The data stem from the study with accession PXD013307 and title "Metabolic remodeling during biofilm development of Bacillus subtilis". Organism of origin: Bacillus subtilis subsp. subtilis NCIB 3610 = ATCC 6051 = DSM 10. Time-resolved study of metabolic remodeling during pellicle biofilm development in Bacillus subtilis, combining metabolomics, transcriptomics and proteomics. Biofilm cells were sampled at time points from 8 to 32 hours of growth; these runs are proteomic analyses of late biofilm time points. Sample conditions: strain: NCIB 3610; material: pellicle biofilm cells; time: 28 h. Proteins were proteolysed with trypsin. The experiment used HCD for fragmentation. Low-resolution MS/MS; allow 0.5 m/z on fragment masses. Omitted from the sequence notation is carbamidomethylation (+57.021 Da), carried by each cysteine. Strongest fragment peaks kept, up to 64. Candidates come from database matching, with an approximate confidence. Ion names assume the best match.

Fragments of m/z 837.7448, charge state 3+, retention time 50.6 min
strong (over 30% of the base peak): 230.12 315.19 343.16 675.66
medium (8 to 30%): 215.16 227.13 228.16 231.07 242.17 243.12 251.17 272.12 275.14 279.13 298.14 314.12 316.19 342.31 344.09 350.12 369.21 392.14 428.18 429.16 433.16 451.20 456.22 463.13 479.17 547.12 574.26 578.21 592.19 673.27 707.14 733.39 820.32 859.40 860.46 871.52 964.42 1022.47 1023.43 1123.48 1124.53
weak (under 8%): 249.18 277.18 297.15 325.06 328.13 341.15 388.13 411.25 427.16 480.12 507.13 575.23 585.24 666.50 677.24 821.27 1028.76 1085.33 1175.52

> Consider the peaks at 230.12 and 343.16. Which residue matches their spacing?
Between the peaks lies a gap of 113.04, matching leucine or isoleucine (L/I), for which the residue mass is 113.08.

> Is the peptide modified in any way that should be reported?
No, nothing to report.

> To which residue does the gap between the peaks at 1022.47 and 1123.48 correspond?
Taking the difference yields 101.01, in agreement with threonine (T), residue mass 101.05.

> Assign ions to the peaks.
y2 275.14, y3 388.13, y5 574.26, y6 673.27, y8 859.40, y9 1022.47, y10 1123.48, y12++ 675.66, y17++ 964.42, y18++ 1028.76, b3 230.12, b4 343.16, b5 456.22, b6 585.24, y12-H2O++ 666.50, b4-H2O 325.06, a4 315.19, a5 428.18, y5 iso1 575.23, y8 iso1 860.46

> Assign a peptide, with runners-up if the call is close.
* DGGLLEADYLDPETYGEVGEIKK	very high

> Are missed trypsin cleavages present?
Missed cleavage count: 1; located after K22.

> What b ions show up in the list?
b3, b4, b5 and b6.